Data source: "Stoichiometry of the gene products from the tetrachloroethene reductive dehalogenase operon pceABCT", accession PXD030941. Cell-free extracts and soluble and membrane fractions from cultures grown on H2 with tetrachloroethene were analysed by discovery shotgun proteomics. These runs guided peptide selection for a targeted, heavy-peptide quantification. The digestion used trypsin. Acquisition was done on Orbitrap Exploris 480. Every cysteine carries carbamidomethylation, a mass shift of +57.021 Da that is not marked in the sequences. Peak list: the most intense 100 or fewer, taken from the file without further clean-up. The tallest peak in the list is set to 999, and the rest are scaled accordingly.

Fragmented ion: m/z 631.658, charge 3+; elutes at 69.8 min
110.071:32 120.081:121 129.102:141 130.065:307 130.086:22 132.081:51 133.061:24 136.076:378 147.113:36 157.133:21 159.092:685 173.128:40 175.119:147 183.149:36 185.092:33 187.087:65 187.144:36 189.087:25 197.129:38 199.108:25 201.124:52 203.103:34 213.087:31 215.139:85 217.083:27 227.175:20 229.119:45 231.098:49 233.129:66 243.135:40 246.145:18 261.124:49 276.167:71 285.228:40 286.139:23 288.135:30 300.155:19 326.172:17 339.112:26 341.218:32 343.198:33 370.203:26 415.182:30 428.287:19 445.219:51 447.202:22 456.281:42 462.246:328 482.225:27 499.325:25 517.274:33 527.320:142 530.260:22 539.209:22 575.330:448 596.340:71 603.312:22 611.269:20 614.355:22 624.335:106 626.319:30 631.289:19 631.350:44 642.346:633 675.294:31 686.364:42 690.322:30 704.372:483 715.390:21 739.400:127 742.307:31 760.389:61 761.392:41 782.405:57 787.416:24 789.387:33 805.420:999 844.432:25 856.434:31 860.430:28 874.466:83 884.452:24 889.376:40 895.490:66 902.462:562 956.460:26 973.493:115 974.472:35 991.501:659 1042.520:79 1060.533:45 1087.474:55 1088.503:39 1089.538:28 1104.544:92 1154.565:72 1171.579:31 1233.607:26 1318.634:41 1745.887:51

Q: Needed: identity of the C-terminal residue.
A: Arginine, i.e. R.

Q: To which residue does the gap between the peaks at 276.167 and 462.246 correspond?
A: The spacing of 186.079 matches tryptophan (W), whose residue mass is 186.079.

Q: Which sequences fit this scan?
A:
* KVDLADPYWTEIWTR (firm)

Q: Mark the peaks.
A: y1 (175.119); y2 (276.167); y3 (462.246); y4 (575.330); y5 (704.372); y6 (805.420); y7 (991.501); y8 (1154.565); b3 (343.198); b4 (456.281); b5 (527.320); b6 (642.346); b7 (739.400); b7(2+) (370.203); b8 (902.462); b11 (1318.634); y3-NH3 (445.219); y5-H2O (686.364); y6-H2O (787.416); y7-H2O (973.493); y7-NH3 (974.472); y9-H2O (1233.607); b3-NH3 (326.172); b6-H2O (624.335); b8-H2O (884.452); b10-H2O (1171.579); a4 (428.287); a5 (499.325); a6 (614.355); a8 (874.466); internal DP-CO (185.092); internal DL-CO (201.124); internal TE-CO (203.103); internal DP (213.087); internal EI-CO (215.139); internal DL (229.119); internal TE (231.098); internal PY-CO (233.129); internal EI (243.135); internal PY (261.124); internal WT (288.135); internal DLA (300.155); internal DLAD (415.182); internal PYW (447.202); internal WTEI (530.260); imm. Y (136.076); imm. W (159.092)

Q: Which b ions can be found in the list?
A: b3, b4, b5, b6, b7, b8 and b11.

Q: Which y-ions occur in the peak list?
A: y1, y2, y3, y4, y5, y6, y7 and y8.

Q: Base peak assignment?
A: m/z: 805.420 | Ion: y6 | Description: the last 6 residues (TEIWTR), charge 1+

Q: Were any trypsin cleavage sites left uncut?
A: 1; cleavage was missed after K1.